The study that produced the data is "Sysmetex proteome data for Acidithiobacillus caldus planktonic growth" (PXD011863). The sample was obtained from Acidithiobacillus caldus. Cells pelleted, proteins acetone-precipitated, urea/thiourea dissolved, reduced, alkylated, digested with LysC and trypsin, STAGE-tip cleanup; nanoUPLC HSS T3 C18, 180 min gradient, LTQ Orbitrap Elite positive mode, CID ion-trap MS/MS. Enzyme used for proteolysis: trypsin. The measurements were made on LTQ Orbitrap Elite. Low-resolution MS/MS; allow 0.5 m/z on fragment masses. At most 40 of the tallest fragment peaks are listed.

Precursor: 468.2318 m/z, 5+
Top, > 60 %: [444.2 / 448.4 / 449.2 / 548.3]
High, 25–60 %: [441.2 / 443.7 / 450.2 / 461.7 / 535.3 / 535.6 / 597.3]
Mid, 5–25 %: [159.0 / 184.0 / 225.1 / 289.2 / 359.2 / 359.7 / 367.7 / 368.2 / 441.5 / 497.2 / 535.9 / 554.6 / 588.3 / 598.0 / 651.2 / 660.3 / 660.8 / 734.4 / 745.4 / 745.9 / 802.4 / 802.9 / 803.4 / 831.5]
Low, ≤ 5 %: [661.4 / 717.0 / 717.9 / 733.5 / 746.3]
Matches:
1. RHGLDNYRGYSLGNWVC(cam)AAK	high, 90%
Mods: carbamidomethylation on C17
Molecular formula: C102H153N33O29S
Calculated monoisotopic mass: 2336.1233 Da
Precursor error: -0.3 ppm
Bond coverage: 7 of 19
Protein's organism: Gallus gallus
Neutral mass: 2336.123 Da
Stretches of unproven order: R1-S11, A18-K20
Annotated peaks: imm. W = 159.0 | y4(2+) = 225.1 | y3 = 289.2 | y6(2+) = 367.7 | y4 = 449.2 | y4 iso1 = 450.2 | b9(2+) or b14(3+) = 535.3 | y5 = 548.3 | b15(3+) = 597.3 | b11-H2O(2+) = 651.2 | b11(2+) = 660.3 | b12(2+) = 717.0 | y6 = 734.4 | b13(2+) = 745.4 | b14(2+) = 802.4 | y7-NH3 = 831.5